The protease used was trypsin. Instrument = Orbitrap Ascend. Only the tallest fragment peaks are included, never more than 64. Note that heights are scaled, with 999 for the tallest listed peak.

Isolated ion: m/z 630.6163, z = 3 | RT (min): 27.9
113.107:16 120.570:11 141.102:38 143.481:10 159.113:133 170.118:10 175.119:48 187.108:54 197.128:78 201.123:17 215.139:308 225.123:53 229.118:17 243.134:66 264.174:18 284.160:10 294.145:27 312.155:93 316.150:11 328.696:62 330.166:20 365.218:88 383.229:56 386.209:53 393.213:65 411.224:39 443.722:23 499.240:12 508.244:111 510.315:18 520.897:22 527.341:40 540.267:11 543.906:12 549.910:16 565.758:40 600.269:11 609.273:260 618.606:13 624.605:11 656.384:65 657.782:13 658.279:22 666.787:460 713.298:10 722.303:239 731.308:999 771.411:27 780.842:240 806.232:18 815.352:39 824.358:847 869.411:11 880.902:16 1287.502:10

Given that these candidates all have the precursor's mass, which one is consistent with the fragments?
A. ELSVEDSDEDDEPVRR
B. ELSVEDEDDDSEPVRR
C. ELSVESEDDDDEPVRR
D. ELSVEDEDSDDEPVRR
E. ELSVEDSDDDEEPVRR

Answer: A

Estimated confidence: 0.99
What each peak is:
* 175.119 = y1 +R
* 527.341 = y4 +PVR
* 264.174 = y4++
* 656.384 = y5 +E
* 328.696 = y5++
* 771.411 = y6 +D
* 386.209 = y6++
* 443.722 = y7++ +D
* 508.244 = y8++ +E
* 565.758 = y9++ +D
* 609.273 = y10++ +S
* 666.787 = y11++ +D
* 731.308 = y12++ +E
* 780.842 = y13++ +V
* 520.897 = y13+++
* 824.358 = y14++ +S
* 549.910 = y14+++
* 880.902 = y15++ +L
* 243.134 = b2 +EL
* 330.166 = b3 +S
* 510.315 = y4-NH3
* 869.411 = y7-NH3
* 499.240 = y8-H2O++
* 600.269 = y10-H2O++
* 657.782 = y11-H2O++
* 658.279 = y11-NH3++
* 722.303 = y12-H2O++
* 815.352 = y14-H2O++
* 225.123 = b2-H2O
* 312.155 = b3-H2O
* 411.224 = b4-H2O
* 540.267 = b5-H2O
* 215.139 = a2
* 159.113 = SV-CO internal
* 187.108 = SV internal
* 197.128 = PV internal
* 201.123 = LS internal
* 229.118 = VE internal
* 316.150 = SVE internal